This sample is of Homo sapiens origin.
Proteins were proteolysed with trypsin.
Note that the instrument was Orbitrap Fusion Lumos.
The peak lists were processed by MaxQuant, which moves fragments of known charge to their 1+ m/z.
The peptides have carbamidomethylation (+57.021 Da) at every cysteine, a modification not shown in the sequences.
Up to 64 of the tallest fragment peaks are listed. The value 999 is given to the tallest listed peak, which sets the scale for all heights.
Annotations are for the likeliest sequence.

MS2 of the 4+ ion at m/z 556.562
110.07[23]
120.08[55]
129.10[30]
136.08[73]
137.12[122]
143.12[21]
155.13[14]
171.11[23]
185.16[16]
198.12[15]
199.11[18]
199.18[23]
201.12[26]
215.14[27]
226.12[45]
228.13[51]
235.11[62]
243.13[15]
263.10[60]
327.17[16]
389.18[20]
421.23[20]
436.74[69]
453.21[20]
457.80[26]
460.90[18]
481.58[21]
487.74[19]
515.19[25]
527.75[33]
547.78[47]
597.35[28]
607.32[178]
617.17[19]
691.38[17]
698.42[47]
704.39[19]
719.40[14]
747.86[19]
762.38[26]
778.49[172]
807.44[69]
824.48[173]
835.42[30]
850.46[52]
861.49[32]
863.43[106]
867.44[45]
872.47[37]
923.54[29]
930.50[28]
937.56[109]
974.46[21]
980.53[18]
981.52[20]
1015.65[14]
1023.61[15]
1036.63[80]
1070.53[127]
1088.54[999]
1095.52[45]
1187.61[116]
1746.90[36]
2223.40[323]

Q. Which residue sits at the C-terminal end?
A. Lysine (K).

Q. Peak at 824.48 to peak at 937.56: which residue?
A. The residue matching the gap of 113.08 is leucine or isoleucine (L/I), residue mass 113.08.

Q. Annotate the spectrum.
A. 155.13 is y1 +K[Label:13C(6)15N(2)], 421.23 is y3 +HE, 762.38 is y6 +GFH, 863.43 is y7 +T, 1088.54 is y9 +PQ, 1187.61 is y10 +V, 1746.90 is y15, 228.13 is b2 +IN, 824.48 is b7, 937.56 is b8 +L, 1036.63 is b9 +V, 137.12 is y1-H2O, 974.46 is y8-NH3, 487.74 is y8-NH3++, 1070.53 is y9-H2O, 691.38 is y12-H2O++, 198.12 is internal-PQ-CO, 226.12 is internal-PQ, 327.17 is internal-PQT, 110.07 is imm. H, 120.08 is imm. F, 136.08 is imm. Y

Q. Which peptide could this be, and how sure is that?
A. INLK[Label:13C(6)15N(2)]PSYLVVPQTGFHHEK[Label:13C(6)15N(2)] [99%]

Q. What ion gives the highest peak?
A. The ion at m/z 1088.54 is y9, corresponding to the last 9 residues (PQTGFHHEK), charge 1+.

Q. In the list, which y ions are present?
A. y1, y3, y6, y7, y9, y10 and y15.